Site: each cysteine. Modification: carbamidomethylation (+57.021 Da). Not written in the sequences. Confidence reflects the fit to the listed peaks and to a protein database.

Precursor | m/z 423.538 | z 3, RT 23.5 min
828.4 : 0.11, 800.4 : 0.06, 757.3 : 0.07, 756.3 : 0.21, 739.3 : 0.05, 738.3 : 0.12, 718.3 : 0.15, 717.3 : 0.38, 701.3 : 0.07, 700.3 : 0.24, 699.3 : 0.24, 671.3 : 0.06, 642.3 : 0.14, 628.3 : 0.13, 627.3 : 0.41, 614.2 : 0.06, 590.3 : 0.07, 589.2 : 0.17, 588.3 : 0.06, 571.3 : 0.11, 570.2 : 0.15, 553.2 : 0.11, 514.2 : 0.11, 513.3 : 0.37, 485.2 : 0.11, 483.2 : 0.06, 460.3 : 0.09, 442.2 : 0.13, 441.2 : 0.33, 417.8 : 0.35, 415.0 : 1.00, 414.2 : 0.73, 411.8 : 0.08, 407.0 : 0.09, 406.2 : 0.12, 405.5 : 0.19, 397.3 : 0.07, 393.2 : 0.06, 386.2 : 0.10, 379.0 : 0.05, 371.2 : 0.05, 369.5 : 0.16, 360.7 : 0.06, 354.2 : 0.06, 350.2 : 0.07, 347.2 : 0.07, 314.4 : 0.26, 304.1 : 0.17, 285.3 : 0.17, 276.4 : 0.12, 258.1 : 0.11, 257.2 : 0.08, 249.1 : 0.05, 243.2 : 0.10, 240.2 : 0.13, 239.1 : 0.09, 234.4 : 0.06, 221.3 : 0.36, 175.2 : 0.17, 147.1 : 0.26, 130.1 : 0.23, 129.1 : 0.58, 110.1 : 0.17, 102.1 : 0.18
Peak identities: 175.2 = y1 +R | 304.1 = y2 +E | 441.2 = y3 +H | 221.3 = y3++ | 570.2 = y4 +E | 627.3 = y5 +G | 314.4 = y5++ | 756.3 = y6 +E | 414.2 = b3 +RQE | 513.3 = b4 +V | 642.3 = b5 +E | 699.3 = b6 +G | 350.2 = b6++ | 828.4 = b7 +E | 415.0 = b7++ | 483.2 = b8++ +H | 553.2 = y4-NH3 | 738.3 = y6-H2O | 397.3 = b3-NH3 | 129.1 = a1 | 386.2 = a3 | 485.2 = a4 | 417.8 = prec-H2O+++ | 110.1 = immonium H | 442.2 = y3 M+1 | 514.2 = b4 M+1 | 628.3 = y5 M+1 | 757.3 = y6 M+1
Peptide: RQEVEGEHER
Confidence in the match: 99%
Mods: none; Molecular formula: C50H81N19O20; Theoretical neutral mass: 1267.5905 Da; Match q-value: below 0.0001; Observed mass: 1267.592 Da; Stretches of unproven order: R1-E3

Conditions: The enzyme used for digestion was trypsin. For these spectra the fragmentation method was HCD. The fragment scans are low resolution (about ±0.5 m/z).